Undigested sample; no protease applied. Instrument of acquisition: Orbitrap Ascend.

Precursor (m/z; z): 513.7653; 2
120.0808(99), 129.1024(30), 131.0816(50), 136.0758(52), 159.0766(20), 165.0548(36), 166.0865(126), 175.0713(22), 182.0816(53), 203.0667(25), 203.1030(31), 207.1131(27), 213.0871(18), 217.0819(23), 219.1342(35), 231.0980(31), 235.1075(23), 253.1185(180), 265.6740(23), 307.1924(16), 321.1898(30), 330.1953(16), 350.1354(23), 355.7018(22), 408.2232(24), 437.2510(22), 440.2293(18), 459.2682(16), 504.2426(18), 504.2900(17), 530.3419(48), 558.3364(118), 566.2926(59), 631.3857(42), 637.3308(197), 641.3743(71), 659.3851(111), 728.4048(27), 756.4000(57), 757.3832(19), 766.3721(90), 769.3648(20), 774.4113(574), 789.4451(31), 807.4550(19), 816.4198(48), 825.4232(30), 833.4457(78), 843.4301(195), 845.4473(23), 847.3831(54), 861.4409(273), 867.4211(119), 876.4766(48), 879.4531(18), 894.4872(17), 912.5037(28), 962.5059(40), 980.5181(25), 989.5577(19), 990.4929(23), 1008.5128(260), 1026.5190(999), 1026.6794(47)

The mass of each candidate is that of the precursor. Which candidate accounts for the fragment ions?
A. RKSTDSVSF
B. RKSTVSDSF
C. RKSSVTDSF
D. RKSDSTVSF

C: RKSSVTDSF. For the b and y ions, the match counts are 4 for A, 6 for B, 8 for C and 4 for D.

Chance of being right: 99%
Assignments: precursor 1026.52; b(7) 774.41; b(8) 861.44; b(8)-H2O 843.43; y(2) 253.12; y(1) 166.09; b(5) 558.34; b(6) 659.39; imm. F 120.08; a(8) 833.45; b(6)-H2O 641.37; b(7)-H2O 756.40; a(5) 530.34; a(6) 631.39; b(6)-H2O++ 321.19; y(2)-H2O 235.11; y(3)-H2O 350.14; b(7)-NH3 757.38; b(6)++ 330.20; b(4) 459.27
Likely co-fragmented peptide: SATEAERVY (2+, m/z 513.25): b(2) 159.08; y(1) 182.08; y(3) 437.25; y(4) 566.29; y(5) 637.33; y(6) 766.37; y(7) 867.42